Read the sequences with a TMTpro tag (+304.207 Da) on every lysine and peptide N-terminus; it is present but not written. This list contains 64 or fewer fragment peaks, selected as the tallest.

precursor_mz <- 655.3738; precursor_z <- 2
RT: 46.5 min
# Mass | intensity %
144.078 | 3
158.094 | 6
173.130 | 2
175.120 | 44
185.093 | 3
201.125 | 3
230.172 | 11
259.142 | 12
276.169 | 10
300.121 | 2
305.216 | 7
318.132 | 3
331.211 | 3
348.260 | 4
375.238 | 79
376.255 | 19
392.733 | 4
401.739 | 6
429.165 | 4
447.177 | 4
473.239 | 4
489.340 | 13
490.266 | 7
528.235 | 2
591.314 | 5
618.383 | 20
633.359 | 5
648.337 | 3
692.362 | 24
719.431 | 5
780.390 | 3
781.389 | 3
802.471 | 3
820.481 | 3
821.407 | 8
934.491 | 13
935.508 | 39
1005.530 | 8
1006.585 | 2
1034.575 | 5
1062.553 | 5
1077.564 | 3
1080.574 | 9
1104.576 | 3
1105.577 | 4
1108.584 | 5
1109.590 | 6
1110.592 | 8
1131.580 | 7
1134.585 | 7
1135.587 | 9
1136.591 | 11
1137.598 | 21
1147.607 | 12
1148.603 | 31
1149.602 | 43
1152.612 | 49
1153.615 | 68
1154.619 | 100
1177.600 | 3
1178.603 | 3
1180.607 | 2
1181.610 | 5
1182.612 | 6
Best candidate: AIETTDVTR
Est. probability: 99%
Mods: only the fixed ones
Error: +9.2 ppm
Matched intensity: 42%
Cleavages seen: 8 of 8
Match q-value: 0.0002
Protein match: Ubiquitin carboxyl-terminal hydrolase 47 (Usp47, Q8BY87)
Location: 250-258
Ion assignments: 175.12: y1, 276.17: y2, 375.24: y3, 490.27: y4, 591.31: y5, 692.36: y6, 821.41: y7, 934.49: y8, 376.26: b1, 489.34: b2, 618.38: b3, 719.43: b4, 820.48: b5, 935.51: b6, 1034.58: b7, 158.09: y1-NH3, 259.14: y2-NH3, 473.24: y4-NH3, 802.47: b5-H2O, 348.26: a1, 1006.59: a7, 300.12: internal TTD-H2O, 318.13: internal TTD, 447.18: internal ETTD, 305.22: whole tag

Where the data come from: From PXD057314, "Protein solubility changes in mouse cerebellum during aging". The biological material was derived from Mus musculus. The study examines how protein solubility in mouse cerebellum changes with age, profiling soluble and insoluble (insolubilome) tissue fractions. Samples were pooled in one 18-plex TMT set, and each run is one basic pH reverse phase fraction of that pooled mix. Tissue fractions separated on short gels, in-gel trypsin digestion, TMT 18-plex labelling, pooling, basic pH RP offline fractionation, then nano C18 RP LC-MS/MS (90 min) on Orbitrap Exploris 480 in data-dependent HCD mode. Conditions of this sample: run type: fraction series; material: cerebellum; fraction: 42. Protease used: trypsin. Setup: Orbitrap Exploris 480, HCD.